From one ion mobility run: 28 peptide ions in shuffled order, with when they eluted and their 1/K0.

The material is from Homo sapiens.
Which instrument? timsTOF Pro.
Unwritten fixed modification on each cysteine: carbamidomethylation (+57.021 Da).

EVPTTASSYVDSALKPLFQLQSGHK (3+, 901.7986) RT 83.1 min; 1/K0 = 1.027
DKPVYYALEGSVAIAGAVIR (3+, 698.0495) RT 89.1 min; 1/K0 = 1.020
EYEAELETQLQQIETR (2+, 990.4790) RT 70.6 min; 1/K0 = 1.229
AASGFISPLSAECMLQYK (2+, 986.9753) RT 82.4 min; 1/K0 = 1.175
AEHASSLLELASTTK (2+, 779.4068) RT 49.4 min; 1/K0 = 1.059
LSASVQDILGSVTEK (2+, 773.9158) RT 74.8 min; 1/K0 = 1.047
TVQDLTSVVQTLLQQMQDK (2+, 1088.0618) RT 108.9 min; 1/K0 = 1.219
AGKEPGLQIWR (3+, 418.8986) RT 43.0 min; 1/K0 = 0.763
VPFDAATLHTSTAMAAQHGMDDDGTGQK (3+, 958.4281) RT 51.9 min; 1/K0 = 1.107
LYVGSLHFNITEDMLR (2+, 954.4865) RT 82.0 min; 1/K0 = 1.190
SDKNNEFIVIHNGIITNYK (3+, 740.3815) RT 56.2 min; 1/K0 = 1.002
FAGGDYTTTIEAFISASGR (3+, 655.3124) RT 91.6 min; 1/K0 = 0.902
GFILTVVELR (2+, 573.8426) RT 82.0 min; 1/K0 = 0.930
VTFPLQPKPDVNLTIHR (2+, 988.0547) RT 60.8 min; 1/K0 = 1.182
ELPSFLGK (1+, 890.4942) RT 55.4 min; 1/K0 = 1.094
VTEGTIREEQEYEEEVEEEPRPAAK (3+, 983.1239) RT 46.4 min; 1/K0 = 1.139
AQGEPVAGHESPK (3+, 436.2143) RT 13.9 min; 1/K0 = 0.811
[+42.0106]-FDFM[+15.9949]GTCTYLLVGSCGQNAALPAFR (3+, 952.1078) RT 83.5 min; 1/K0 = 1.023
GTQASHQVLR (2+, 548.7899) RT 4.1 min; 1/K0 = 0.891
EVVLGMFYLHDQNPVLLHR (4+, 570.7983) RT 77.7 min; 1/K0 = 0.877
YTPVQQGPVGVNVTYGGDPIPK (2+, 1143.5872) RT 64.4 min; 1/K0 = 1.289
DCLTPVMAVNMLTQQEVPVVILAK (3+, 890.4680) RT 107.1 min; 1/K0 = 1.067
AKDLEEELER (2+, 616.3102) RT 33.3 min; 1/K0 = 0.932
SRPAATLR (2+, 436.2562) RT 3.9 min; 1/K0 = 0.825
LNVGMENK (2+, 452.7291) RT 26.2 min; 1/K0 = 0.790
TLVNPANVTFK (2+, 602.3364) RT 53.9 min; 1/K0 = 0.933
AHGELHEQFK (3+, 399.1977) RT 13.6 min; 1/K0 = 0.766
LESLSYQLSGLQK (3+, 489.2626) RT 59.3 min; 1/K0 = 0.810